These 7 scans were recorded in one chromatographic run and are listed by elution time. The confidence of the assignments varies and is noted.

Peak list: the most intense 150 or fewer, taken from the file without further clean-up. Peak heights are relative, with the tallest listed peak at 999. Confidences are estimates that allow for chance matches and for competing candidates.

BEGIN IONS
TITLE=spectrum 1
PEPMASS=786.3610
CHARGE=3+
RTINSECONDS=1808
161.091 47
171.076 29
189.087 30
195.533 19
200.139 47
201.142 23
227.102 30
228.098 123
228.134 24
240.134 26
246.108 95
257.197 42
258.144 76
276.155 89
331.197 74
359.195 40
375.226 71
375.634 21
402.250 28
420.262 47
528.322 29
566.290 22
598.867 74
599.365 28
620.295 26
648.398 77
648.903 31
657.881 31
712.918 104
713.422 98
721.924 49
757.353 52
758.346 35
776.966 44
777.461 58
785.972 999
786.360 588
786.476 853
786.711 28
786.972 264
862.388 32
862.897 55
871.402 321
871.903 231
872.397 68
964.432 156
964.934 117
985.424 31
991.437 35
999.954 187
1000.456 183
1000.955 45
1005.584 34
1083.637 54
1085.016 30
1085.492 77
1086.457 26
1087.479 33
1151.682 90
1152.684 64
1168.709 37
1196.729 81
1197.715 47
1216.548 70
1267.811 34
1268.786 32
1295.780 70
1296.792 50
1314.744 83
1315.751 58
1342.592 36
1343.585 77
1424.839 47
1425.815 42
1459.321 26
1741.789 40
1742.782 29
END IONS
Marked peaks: 276.16 [y2 +EK]; 620.30 [y5 +ENT]; 757.35 [y6 +H]; 1216.55 [y10]; 758.35 [y13^2 +GEL]; 1741.79 [y15 +PE]; 871.40 [y15^2]; 964.43 [y17^2 +GE]; 999.95 [y18^2 +A]; 1085.02 [y20^2 +GL]; 189.09 [b2 +TS]; 246.11 [b3 +G]; 359.20 [b4 +L]; 258.14 [y2-H2O]; 862.39 [y15-H2O^2]; 862.90 [y15-NH3^2]; 991.44 [y18-NH3^2]; 171.08 [b2-H2O]; 228.10 [b3-H2O]; 161.09 [a2]; 331.20 [a4]; 786.36 [precursor^3]; 227.10 [internal-EP]; 871.90 [y15^2 isotope]; 872.40 [y15^2 2nd isotope]; 964.93 [y17^2 isotope]; 1000.46 [y18^2 isotope]; 1000.96 [y18^2 2nd isotope]; 1742.78 [y15 isotope]
Putative peptide: TSGLAGEPEGELSKEDHENTEK (0.90)

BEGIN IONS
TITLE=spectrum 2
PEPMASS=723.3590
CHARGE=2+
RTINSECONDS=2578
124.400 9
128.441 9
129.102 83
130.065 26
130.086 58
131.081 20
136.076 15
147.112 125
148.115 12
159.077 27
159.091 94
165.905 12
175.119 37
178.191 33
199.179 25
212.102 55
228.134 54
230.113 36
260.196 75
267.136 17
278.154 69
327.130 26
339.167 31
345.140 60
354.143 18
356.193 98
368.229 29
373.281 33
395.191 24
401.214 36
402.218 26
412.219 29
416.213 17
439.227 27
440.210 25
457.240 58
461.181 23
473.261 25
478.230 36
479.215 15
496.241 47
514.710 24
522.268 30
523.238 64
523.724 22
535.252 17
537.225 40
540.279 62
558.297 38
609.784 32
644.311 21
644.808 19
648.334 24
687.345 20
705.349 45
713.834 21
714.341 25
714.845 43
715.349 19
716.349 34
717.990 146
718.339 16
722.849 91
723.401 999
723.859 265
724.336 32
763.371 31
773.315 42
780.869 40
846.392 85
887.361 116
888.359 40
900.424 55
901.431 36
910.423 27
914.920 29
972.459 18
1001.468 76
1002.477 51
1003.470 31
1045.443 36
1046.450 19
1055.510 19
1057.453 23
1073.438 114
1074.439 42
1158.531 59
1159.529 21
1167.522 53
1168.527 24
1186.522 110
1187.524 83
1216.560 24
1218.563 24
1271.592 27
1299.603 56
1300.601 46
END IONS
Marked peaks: 147.11 [y1 +K]; 260.20 [y2 +I]; 373.28 [y3 +L]; 558.30 [y9^2]; 773.32 [b7]; 887.36 [b8 +N]; 1073.44 [b9 +W]; 537.23 [b9^2]; 1186.52 [b10 +L]; 1299.60 [b11 +I]; 129.10 [y1-H2O]; 130.09 [y1-NH3]; 1045.44 [a9]; 1158.53 [a10]; 714.85 [precursor-NH3^2]; 159.09 [immonium W]; 148.12 [y1 isotope]; 715.35 [precursor-NH3^2 isotope]; 888.36 [b8 isotope]; 1046.45 [a9 isotope]; 1074.44 [b9 isotope]; 1159.53 [a10 isotope]; 1187.52 [b10 isotope]; 1300.60 [b11 isotope]
Putative peptide: NTDRGNDNWLIK (0.99)
Probable co-eluting peptide: GTADVTHDLQEMK [z=2] - 159.08 [b2]; 230.11 [b3]; 278.15 [y2]; 345.14 [b4]; 535.25 [y4]; 648.33 [y5]; 900.42 [y7]; 910.42 [b9]; 1001.47 [y8]; 1167.52 [b11]

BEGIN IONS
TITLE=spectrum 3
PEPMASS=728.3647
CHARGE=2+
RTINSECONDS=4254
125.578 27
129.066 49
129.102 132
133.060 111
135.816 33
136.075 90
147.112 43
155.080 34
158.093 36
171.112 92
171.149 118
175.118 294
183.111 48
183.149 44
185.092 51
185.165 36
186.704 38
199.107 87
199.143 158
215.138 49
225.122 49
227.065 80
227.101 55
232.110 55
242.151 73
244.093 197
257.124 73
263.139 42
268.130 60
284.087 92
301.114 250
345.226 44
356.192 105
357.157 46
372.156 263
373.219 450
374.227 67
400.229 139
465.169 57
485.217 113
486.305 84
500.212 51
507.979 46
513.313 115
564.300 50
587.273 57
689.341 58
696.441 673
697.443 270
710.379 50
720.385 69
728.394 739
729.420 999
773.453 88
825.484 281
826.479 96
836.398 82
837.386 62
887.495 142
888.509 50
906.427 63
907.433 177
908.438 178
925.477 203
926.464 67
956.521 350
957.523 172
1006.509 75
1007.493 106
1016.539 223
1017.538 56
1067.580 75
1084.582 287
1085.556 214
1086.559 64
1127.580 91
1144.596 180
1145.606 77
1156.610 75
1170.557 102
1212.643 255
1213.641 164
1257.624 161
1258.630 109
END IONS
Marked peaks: 175.12 [y1 +R]; 373.22 [y3 +PT]; 486.31 [y4 +L]; 696.44 [y6 +PL]; 825.48 [y7 +E]; 956.52 [y8 +M]; 1084.58 [y9 +Q]; 1212.64 [y11 +GA]; 244.09 [b2 +DQ]; 301.11 [b3 +G]; 500.21 [b5 +AQ]; 158.09 [y1-NH3]; 356.19 [y3-NH3]; 227.07 [b2-NH3]; 284.09 [b3-NH3]; 129.07 [internal-GA]; 171.11 [internal-PT-CO]; 199.11 [internal-PT]; 227.10 [internal-EP]; 257.12 [internal-QGA]; 697.44 [y6 isotope]; 957.52 [y8 isotope]; 1213.64 [y11 isotope]
Putative peptide: DQGAQMEPLLPTR (0.99)

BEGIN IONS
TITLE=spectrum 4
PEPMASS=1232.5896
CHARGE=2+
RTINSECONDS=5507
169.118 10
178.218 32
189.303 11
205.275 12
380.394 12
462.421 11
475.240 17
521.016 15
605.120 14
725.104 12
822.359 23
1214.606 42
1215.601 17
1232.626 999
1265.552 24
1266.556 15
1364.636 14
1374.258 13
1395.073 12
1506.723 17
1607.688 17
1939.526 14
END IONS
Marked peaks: 475.24 [y3 +HYR]; 822.36 [y6 +TMD]; 1265.55 [y10]; 1364.64 [y11 +V]; 1506.72 [y13 +AA]; 1266.56 [y10 isotope]
Putative peptide: SGILEQTGATAAVLQSDTMDHYR (0.60); else none of these (0.40)

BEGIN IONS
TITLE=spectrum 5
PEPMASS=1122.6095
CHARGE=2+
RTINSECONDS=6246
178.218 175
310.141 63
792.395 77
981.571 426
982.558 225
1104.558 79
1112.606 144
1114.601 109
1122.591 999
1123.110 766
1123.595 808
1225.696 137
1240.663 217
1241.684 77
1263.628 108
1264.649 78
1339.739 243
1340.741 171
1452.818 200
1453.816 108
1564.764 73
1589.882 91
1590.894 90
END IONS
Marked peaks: 981.57 [y9]; 1112.61 [y10 +M]; 1240.66 [y11 +Q]; 1339.74 [y12 +V]; 1452.82 [y13 +L]; 1589.88 [y14 +H]; 792.40 [b7]; 1263.63 [b11]; 1114.60 [b10-H2O]; 1340.74 [y12 isotope]; 1453.82 [y13 isotope]; 1590.89 [y14 isotope]
Putative peptide: DNKSPLHLVQMPPVIVETAR (0.90)

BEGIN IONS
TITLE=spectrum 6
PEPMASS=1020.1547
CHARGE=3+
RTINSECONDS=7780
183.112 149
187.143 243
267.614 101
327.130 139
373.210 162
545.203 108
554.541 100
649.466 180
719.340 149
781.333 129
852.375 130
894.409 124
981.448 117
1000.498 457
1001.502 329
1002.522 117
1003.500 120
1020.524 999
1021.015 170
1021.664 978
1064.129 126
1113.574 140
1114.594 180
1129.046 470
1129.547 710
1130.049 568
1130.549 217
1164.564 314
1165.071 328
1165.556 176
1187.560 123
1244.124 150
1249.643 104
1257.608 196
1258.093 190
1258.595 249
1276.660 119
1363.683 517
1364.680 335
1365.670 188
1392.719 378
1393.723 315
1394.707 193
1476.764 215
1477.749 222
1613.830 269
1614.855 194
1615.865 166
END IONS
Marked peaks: 719.34 [y5]; 1000.50 [y8 +PLA]; 1113.57 [y9 +L]; 1276.66 [y10 +Y]; 1363.68 [y11 +S]; 1476.76 [y12 +I]; 1613.83 [y13 +H]; 1129.05 [y19^2]; 1164.56 [y20^2 +A]; 1257.61 [y21^2 +W]; 183.11 [b2-H2O]; 545.20 [internal-PTC[Carbamidomethyl]AD]; 1001.50 [y8 isotope]; 1129.55 [y19^2 isotope]; 1130.05 [y19^2 2nd isotope]; 1130.55 [y19^2 3rd isotope]; 1165.07 [y20^2 isotope]; 1364.68 [y11 isotope]
Putative peptide: VTESQWAPTC[Carbamidomethyl]ADVHISYLPLAHMFER (0.90)

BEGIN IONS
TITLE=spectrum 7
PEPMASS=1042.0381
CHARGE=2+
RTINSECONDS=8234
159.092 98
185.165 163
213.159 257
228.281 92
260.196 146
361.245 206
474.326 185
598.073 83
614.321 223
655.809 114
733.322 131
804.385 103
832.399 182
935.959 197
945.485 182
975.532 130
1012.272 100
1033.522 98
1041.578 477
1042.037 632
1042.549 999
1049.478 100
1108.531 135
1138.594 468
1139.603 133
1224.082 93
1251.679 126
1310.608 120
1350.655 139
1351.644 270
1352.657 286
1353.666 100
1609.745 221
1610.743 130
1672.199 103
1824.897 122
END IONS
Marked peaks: 260.20 [y2 +LK]; 361.25 [y3 +T]; 474.33 [y4 +L]; 975.53 [y9]; 1138.59 [y10 +Y]; 1251.68 [y11 +I]; 935.96 [y16^2]; 213.16 [b2 +VL]; 832.40 [b7]; 945.49 [b8 +I]; 1108.53 [b9 +Y]; 1310.61 [b11 +SD]; 655.81 [b11^2]; 1609.75 [b14 +LAD]; 185.17 [a2]; 1033.52 [precursor-NH3^2]; 1042.04 [precursor^2]; 1139.60 [y10 isotope]; 1610.74 [b14 isotope]
Putative peptide: VLYFGDHIYSDLADLTLK (0.90)

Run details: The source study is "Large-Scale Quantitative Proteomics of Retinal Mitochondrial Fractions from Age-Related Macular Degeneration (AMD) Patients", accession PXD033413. Species sampled: Homo sapiens. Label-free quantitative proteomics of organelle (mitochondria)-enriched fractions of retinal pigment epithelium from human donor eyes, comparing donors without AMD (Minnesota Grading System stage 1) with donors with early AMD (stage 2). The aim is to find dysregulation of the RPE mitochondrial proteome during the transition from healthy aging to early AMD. The sample: material: retinal pigment epithelium, organelle-enriched fraction; clinical group: no AMD (Minnesota Grading System stage 1). The sample was digested using trypsin. Note that the instrument was Orbitrap Fusion Lumos.